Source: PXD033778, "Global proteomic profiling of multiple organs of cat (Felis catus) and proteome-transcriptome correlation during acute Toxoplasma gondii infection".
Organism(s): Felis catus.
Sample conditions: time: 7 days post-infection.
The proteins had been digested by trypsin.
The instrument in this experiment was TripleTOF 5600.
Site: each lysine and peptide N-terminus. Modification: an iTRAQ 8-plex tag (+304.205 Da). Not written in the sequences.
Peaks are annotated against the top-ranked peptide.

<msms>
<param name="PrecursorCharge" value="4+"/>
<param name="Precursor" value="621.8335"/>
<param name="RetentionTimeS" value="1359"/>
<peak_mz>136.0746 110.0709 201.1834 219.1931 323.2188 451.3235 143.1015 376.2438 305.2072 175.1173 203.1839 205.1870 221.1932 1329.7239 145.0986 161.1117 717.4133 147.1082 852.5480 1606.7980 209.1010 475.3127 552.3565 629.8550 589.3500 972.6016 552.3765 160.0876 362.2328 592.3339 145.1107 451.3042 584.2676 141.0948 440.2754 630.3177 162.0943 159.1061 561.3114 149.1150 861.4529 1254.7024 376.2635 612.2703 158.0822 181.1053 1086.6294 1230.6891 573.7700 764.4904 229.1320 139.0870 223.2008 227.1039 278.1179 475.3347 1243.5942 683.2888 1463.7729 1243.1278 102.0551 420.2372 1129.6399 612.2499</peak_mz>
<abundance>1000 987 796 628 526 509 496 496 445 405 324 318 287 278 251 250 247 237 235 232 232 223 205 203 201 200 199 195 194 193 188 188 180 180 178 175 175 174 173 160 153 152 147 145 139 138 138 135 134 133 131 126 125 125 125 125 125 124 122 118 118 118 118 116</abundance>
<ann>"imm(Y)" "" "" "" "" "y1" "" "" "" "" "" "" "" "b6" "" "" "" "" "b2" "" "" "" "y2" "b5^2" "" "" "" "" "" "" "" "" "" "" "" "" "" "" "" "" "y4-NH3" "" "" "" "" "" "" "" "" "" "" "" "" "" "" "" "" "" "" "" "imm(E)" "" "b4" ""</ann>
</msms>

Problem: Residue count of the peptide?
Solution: Residues: 12.

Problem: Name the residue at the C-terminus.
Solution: Residue: lysine (K).

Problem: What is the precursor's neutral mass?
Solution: First m/z − 1.00728, then × 4: 2483.305 Da.

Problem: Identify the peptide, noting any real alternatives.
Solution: KDYNEAYNYYTK - 0.98

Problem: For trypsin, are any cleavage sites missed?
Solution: Cleavage was missed after K1, for a total of 1.